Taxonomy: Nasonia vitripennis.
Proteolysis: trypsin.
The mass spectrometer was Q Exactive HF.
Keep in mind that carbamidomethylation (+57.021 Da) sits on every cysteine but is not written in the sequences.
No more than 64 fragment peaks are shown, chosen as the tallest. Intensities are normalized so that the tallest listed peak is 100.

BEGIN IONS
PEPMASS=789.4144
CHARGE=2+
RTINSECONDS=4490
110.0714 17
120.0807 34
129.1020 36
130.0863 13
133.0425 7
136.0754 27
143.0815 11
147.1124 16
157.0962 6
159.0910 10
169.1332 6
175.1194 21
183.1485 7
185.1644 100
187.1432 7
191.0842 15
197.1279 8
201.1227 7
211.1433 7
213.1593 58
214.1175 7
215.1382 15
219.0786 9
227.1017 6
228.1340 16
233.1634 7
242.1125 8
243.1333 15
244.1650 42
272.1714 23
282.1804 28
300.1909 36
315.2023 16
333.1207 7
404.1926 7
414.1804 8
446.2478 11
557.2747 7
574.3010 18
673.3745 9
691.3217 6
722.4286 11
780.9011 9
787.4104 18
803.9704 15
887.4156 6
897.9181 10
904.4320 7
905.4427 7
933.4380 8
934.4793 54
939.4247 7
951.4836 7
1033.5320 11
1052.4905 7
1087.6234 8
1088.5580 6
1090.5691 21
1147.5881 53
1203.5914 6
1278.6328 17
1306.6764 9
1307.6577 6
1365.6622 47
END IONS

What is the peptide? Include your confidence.
IVSMGGVFNVQMAPK
Match confidence: firm

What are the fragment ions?
120.0807 immonium F
129.1020 y1-H2O
130.0863 y1-NH3
147.1124 y1
157.0962 internal GV
185.1644 a2
191.0842 internal SM-CO
213.1593 b2
214.1175 internal NV
219.0786 internal SM
228.1340 internal VQ
244.1650 y2
282.1804 b3-H2O
300.1909 b3
315.2023 y3
333.1207 internal SMGG
557.2747 y5-NH3
574.3010 y5
673.3745 y6
780.9011 precursor-NH3++
787.4104 y7
934.4793 y8
1090.5691 y10
1147.5881 y11
1278.6328 y12
1365.6622 y13

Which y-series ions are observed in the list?
y1, y2, y3, y5, y6, y7, y8, y10, y11, y12 and y13.